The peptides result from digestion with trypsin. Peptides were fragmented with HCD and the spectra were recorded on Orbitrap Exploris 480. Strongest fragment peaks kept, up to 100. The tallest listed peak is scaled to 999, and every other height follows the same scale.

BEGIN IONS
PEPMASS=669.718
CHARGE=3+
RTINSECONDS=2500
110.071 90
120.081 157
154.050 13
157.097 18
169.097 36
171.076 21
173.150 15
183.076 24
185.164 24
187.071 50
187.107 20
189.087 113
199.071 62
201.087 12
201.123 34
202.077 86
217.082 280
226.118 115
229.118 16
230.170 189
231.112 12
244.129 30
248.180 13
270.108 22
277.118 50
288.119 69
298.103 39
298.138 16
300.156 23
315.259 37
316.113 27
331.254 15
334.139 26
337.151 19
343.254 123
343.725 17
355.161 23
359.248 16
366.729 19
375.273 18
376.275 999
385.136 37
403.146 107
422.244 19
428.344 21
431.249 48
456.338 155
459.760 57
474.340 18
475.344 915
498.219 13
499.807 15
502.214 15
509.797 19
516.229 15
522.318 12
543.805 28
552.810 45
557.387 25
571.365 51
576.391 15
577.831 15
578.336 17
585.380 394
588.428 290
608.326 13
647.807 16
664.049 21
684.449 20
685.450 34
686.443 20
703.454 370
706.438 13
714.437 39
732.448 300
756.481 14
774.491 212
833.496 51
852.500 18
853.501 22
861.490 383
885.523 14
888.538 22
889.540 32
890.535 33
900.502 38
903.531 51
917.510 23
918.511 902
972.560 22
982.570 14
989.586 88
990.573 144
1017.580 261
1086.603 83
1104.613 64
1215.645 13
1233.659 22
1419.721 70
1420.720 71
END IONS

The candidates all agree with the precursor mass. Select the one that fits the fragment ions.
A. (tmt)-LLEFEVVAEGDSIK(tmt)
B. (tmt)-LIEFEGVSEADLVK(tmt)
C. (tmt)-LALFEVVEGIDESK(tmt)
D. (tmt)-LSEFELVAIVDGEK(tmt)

Candidate B: (tmt)-LIEFEGVSEADLVK(tmt). Matches among the b and y ions: 7 for A, 17 for B, 2 for C and 2 for D.

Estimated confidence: secure
Peak identities:
Imm-F	120.081
int. GV	157.097
int. VS-H2O	169.097
int. EA-H2O	183.076
int. EG	187.071
int. VS	187.107
int. SE-CO	189.087
int. SE-H2O	199.071
int. EA	201.087
int. DL-CO	201.123
int. SE	217.082
int. GVS-H2O	226.118
int. DL	229.118
intact tag	230.170
int. GVS	244.129
int. SEA-H2O	270.108
int. EF	277.118
int. SEA	288.119
int. EAD-H2O	298.103
int. ADL	300.156
a1	315.259
int. EAD	316.113
int. FEG	334.139
b1	343.254
y1-NH3	359.248
y1	376.275
int. SEAD	403.146
a2	428.344
b2	456.338
y2	475.344
a3	557.387
b3	585.380
y3	588.428
p-NH3+++	664.049
y4-H2O	685.450
y4	703.454
b4-H2O	714.437
b4	732.448
y5-H2O	756.481
y5	774.491
a5	833.496
b5	861.490
y6-H2O	885.523
b6-H2O	900.502
y6	903.531
b6	918.511
y7-H2O	972.560
a7	989.586
y7	990.573
b7	1017.580
b8-H2O	1086.603
b8	1104.613
b9-H2O	1215.645
b9	1233.659
b11	1419.721
b11 13C	1420.720